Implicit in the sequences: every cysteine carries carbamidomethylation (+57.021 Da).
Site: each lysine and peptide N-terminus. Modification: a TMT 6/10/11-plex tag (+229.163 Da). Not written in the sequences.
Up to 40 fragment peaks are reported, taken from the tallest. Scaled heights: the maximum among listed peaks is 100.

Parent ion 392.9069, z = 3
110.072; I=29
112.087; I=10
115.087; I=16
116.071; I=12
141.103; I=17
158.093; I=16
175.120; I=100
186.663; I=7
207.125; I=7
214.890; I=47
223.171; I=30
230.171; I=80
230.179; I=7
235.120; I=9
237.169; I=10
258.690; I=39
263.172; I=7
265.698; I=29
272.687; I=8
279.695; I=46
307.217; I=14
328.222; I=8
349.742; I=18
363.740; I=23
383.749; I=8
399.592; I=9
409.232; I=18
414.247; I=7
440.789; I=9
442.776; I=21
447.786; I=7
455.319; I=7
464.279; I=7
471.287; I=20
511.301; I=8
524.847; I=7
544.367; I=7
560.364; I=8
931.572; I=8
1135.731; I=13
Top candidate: HSVIPPAAR, probability 0.95
Modified residues: only the fixed ones
Formula: C50[13C]4H90N15[15N]O13
Share of listed intensity explained: 34%
Bond coverage: 4 of 8
Source protein: Tyrosine-protein kinase BAZ1B (BAZ1B, Q9UIG0)
Location: 1292-1300
Organism: Homo sapiens
Residues the ladder does not order: H1-I4, P6-A7
Peak annotations: y1+ +R = 175.12; y4+ +PAA = 414.25; y5+ +P = 511.30; b7+ = 931.57; y1-NH3+ = 158.09; Imm-H = 110.07; Imm-R-NH3 = 112.09; whole tag = 230.17

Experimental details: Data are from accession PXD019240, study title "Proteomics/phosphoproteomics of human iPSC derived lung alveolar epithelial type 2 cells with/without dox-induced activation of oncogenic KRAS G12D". Taxonomy: Homo sapiens. Sample conditions: strain: iPSC line with NKX2-1 GFP and SFTPC tdTomato reporters; material: iPSC-derived alveolar epithelial type 2 cells; genotype: doxycycline-inducible KRAS G12D in AAVS1; extract: whole proteome; tmt mix: doxycycline vs vehicle. The digest was prepared with trypsin. Instrument: Q Exactive HF-X. Peaks come from MaxQuant's processed lists, in which most multiply charged fragments are given as 1+.